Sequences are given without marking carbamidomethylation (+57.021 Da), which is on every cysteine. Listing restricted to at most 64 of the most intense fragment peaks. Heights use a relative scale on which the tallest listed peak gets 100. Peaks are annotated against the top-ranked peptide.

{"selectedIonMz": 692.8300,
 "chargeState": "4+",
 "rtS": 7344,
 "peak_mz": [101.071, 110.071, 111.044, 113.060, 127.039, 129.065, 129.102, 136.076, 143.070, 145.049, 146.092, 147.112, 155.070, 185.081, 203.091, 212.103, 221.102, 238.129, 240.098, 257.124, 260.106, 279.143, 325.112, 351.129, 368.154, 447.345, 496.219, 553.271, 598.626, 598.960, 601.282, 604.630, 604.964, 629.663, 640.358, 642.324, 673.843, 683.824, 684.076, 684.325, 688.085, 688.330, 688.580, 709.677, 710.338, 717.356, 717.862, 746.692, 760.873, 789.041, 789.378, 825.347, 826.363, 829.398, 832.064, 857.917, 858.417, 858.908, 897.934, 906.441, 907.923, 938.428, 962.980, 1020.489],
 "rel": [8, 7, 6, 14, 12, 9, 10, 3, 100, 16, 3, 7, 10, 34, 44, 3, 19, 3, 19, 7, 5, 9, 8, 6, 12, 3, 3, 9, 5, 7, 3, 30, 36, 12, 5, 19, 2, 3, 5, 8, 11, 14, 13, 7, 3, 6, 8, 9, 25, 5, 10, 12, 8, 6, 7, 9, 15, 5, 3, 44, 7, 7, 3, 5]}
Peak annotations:
mz,ion
673.843,y11++
717.356,y12++
760.873,y13++
829.398,y14++
553.271,y14+++
857.917,y15++
906.441,y16++
604.630,y16+++
962.980,y17++
642.324,y17+++
1020.489,y18++
709.677,y19+++
257.124,b2
897.934,y16-NH3++
240.098,b2-NH3
368.154,b3-NH3
496.219,b4-NH3
825.347,b7-H2O
938.428,b8-H2O
101.071,a1
688.085,precursor-H2O++++
688.330,precursor-NH3++++
110.071,imm. H
136.076,imm. Y
604.964,y16+++ M+1
688.580,precursor-NH3++++ M+1
717.862,y12++ M+1
858.417,y15++ M+1
Peptide: QQQQQSDLPGHSSYLHERPTTSSR isolated at M+1 (about even, 40%); or QQQQ(deam)QSDLPGHSSYLHERPTTSSR (less likely, 20%); or QQQQQ(deam)SDLPGHSSYLHERPTTSSR (less likely, 15%); or QQQ(deam)QQSDLPGHSSYLHERPTTSSR (less likely, 10%)
Protein match: Ataxin-3-like protein (ATXN3L, Q9H3M9); Neutral mass: 2767.291 Da (M+1 peak)

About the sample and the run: Sample source (organism): Homo sapiens. The sample: material: ejaculated spermatozoa. For digestion, trypsin was used. Ion dissociation was performed by HCD.